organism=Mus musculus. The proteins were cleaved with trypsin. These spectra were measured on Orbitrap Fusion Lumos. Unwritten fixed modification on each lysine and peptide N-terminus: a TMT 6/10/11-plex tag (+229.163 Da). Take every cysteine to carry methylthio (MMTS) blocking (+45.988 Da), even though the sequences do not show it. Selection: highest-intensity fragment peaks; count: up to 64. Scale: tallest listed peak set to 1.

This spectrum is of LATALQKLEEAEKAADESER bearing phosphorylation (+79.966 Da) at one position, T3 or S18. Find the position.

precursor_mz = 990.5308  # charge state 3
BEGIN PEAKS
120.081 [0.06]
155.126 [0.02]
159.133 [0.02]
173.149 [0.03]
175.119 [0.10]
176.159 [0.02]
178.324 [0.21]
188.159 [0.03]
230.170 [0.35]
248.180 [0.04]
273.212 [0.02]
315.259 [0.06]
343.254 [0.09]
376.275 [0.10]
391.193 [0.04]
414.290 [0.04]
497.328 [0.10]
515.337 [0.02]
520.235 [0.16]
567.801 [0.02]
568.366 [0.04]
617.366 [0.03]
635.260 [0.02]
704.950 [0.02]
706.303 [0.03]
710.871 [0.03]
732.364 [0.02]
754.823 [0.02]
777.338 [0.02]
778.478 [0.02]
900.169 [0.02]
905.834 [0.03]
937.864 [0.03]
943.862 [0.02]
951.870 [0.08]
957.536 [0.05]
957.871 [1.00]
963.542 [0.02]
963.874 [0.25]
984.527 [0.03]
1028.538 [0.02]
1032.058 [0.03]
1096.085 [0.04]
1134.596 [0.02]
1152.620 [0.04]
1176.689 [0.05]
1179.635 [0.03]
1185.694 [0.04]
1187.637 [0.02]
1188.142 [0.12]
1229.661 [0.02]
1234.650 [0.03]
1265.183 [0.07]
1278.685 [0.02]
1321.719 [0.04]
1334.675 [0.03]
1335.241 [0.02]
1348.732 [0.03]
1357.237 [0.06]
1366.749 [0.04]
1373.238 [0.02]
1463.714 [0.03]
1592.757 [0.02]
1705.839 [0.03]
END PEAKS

The assignment to T3 agrees with y4 at 520.235, y16^2+ at 1152.620 and y17^2+ at 1188.142, while the assignment to S18 does not. Position of the modification: T3. Written out: LAT[Phospho]ALQKLEEAEKAADESER.

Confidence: almost certain, 99%
Matched peaks:
| m/z | ion |
|---|---|
| 175.119 | y1 |
| 230.170 | tag ion |
| 315.259 | a1 |
| 343.254 | b1 |
| 391.193 | y3 |
| 414.290 | b2 |
| 497.328 | b3-98 |
| 520.235 | y4 |
| 567.801 | y8^2+ |
| 568.366 | b4-98 |
| 635.260 | y5 |
| 704.950 | b9-98^2+ |
| 706.303 | y6 |
| 732.364 | y11^2+ |
| 777.338 | y7 |
| 957.871 | prec-98^3+ |
| 984.527 | prec-18^3+ |
| 1032.058 | y14^2+ |
| 1096.085 | y15^2+ |
| 1134.596 | y8 |
| 1152.620 | y16^2+ |
| 1176.689 | b16-98^2+ |
| 1179.635 | y17-17^2+ |
| 1188.142 | y17^2+ |
| 1229.661 | y18-98^2+ |
| 1265.183 | y19-98^2+ |
| 1334.675 | y10 |
| 1463.714 | y11 |
| 1592.757 | y12 |
| 1705.839 | y13 |